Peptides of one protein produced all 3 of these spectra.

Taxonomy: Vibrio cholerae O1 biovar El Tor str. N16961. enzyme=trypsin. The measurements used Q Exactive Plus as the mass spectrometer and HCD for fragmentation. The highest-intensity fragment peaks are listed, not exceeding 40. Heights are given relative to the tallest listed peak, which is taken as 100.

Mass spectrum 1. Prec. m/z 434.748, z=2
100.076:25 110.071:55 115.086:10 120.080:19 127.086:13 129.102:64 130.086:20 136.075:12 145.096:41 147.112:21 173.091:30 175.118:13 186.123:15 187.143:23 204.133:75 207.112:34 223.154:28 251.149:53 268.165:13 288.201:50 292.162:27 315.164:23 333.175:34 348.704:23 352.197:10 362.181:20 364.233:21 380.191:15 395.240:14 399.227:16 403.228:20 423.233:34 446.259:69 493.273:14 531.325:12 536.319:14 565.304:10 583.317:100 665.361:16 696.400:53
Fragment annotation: y1+ +K at 147.112, y2+ +G at 204.133, y3+ +E at 333.175, y4+ +I at 446.259, y5+ +H at 583.317, y5++ at 292.162, y6+ +L at 696.400, y6++ at 348.704, y7++ +T at 399.227, b2+ +AT at 173.091, b4+ +LH at 423.233, b5+ +I at 536.319, b6+ +E at 665.361, y1-H2O+ at 129.102, y1-NH3+ at 130.086, y2-H2O+ at 186.123, y3-H2O+ at 315.164, y5-H2O+ at 565.304, b3-H2O+ at 268.165, a2+ at 145.096, a4+ at 395.240, LH-CO internal at 223.154, LH internal at 251.149, TLH internal at 352.197, HIE-H2O internal at 362.181, LHI internal at 364.233, HIE internal at 380.191, LHIE internal at 493.273, Imm-H at 110.071
Peptide call: ATLHIEGK
Confidence in the match: almost certain, 99%

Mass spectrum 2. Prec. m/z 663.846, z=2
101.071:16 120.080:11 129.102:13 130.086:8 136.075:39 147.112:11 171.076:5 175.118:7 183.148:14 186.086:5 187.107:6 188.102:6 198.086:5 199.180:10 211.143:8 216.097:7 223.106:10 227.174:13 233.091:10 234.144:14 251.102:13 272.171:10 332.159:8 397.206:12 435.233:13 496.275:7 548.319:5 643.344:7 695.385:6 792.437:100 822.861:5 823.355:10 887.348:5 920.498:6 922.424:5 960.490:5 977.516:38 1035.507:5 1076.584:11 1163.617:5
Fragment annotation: y1+ +R at 175.118, y2+ +P at 272.171, y3+ +Y at 435.233, y4+ +I at 548.319, y5+ +F at 695.385, y6+ +P at 792.437, y7+ +Q at 920.498, y8+ +G at 977.516, y9+ +V at 1076.584, y10+ +S at 1163.617, b2+ +YS at 251.102, y8-NH3+ at 960.490, b2-H2O+ at 233.091, b3-H2O+ at 332.159, a2+ at 223.106, GQ internal at 186.086, SV internal at 187.107, Imm-Q at 101.071, Imm-F at 120.080, Imm-Y at 136.075
Peptide call: YSVGQPFIYPR
Confidence in the match: almost certain, 99%

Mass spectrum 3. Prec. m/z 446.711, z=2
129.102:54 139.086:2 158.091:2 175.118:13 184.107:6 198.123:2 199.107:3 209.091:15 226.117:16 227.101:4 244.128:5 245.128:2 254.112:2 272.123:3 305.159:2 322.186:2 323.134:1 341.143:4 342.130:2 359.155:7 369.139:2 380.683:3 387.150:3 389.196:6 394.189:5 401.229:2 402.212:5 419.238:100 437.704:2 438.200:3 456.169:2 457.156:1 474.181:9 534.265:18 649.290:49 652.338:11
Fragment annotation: y1+ +R at 175.118, y2+ +F at 322.186, y3+ +P at 419.238, y4+ +D at 534.265, y5+ +D at 649.290, y6++ +K at 389.196, b2+ +DK at 244.128, b3+ +D at 359.155, b4+ +D at 474.181, y1-NH3+ at 158.091, y2-NH3+ at 305.159, y3-H2O+ at 401.229, y3-NH3+ at 402.212, y6-NH3++ at 380.683, b2-H2O+ at 226.117, b2-NH3+ at 227.101, b3-H2O+ at 341.143, b3-NH3+ at 342.130, b4-H2O+ at 456.169, b4-NH3+ at 457.156, precursor-H2O++ at 437.704, precursor-NH3++ at 438.200, PF internal at 245.128
Peptide call: DKDDPFR
Confidence in the match: almost certain, 99%

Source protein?
Citrate synthase (VC_2092, Q9KQA8).

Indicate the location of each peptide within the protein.
ATLHIEGK (8-15), YSVGQPFIYPR (181-191), DKDDPFR (296-302).

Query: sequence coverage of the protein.
Coverage: 26 of 431 residues, 6%.